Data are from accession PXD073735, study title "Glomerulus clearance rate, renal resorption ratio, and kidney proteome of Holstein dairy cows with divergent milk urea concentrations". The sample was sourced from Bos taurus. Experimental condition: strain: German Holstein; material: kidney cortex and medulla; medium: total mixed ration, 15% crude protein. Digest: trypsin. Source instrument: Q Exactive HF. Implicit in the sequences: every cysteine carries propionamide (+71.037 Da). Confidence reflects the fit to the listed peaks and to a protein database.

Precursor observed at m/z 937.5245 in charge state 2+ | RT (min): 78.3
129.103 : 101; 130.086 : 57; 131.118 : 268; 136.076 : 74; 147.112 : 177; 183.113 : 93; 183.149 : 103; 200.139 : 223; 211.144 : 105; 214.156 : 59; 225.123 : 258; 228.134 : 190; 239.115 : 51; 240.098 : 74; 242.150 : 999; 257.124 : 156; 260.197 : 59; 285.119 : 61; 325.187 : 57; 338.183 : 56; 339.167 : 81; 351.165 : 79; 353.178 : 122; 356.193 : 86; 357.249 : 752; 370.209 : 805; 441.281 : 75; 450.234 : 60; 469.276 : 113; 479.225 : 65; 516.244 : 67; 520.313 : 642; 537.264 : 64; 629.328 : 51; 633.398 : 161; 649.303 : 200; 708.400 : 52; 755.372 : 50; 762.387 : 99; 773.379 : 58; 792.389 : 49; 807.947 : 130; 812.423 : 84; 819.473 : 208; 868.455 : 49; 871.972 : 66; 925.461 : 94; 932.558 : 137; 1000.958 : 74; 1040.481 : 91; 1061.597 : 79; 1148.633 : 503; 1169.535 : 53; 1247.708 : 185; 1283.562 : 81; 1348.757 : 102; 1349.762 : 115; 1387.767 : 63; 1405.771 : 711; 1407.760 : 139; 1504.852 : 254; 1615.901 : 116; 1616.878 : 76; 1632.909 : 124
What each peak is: 147.112 (y1+ +K), 260.197 (y2+ +I), 357.249 (y3+ +P), 520.313 (y4+ +Y), 633.398 (y5+ +I), 819.473 (y6+ +W), 932.558 (y7+ +L), 1061.597 (y8+ +E), 1148.633 (y9+ +S), 1247.708 (y10+ +V), 1348.757 (y11+ +T), 1405.771 (y12+ +G), 1504.852 (y13+ +V), 1632.909 (y14+ +Q), 242.150 (b2+ +LQ), 370.209 (b3+ +Q), 469.276 (b4+ +V), 129.103 (y1-H2O+), 130.086 (y1-NH3+), 1387.767 (y12-H2O+), 807.947 (y14-H2O++), 871.972 (y15-H2O++), 225.123 (b2-NH3+), 353.178 (b3-NH3+), 708.400 (b7-H2O+), 925.461 (b9-NH3+), 214.156 (a2+), 441.281 (a4+), 183.149 (internal PI-CO), 200.139 (internal QV-CO), 211.144 (internal PI), 228.134 (internal QV), 257.124 (internal QQ), 356.193 (internal QQV), 516.244 (internal SELW), 136.076 (imm Y), 1349.762 (y11+ 13C)
Peptide call: LQQVGTVSELWIYPIK (confident, 99%)
Elemental formula: C89H140N20O24
Calculated mass: 1873.0349 Da
Precursor mass error: -0.3 ppm
Matched intensity: 78%
Observed mass: 1873.034 Da
Residues whose order the peaks leave open: L1-Q2